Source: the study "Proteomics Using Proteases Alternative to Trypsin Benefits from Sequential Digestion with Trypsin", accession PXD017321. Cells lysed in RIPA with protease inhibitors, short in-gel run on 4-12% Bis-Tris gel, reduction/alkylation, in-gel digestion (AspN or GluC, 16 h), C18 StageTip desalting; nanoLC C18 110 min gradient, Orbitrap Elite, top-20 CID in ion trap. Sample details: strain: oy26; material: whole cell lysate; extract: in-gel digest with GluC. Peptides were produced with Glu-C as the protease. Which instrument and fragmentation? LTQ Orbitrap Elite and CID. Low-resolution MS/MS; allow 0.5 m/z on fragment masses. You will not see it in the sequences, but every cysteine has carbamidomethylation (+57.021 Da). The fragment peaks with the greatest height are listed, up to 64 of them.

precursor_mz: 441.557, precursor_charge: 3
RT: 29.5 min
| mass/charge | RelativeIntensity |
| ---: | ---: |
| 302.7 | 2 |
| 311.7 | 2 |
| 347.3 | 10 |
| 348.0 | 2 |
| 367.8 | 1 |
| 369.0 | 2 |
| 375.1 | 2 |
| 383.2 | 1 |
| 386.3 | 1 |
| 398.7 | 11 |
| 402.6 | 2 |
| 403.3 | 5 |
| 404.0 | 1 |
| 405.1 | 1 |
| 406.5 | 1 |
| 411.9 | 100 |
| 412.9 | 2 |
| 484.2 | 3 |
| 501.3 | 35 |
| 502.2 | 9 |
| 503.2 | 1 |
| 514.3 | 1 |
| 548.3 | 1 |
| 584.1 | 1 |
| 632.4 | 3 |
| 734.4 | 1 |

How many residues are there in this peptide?
Its length is 12 residues.

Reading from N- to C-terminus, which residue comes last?
Residue: glutamate (E).

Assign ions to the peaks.
375.1  y3 +RAE
411.9  y7++
501.3  b5
484.2  b5-NH3
502.2  b5 isotope

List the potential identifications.
1) RASADAGYRRAE (secure)

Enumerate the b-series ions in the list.
b5.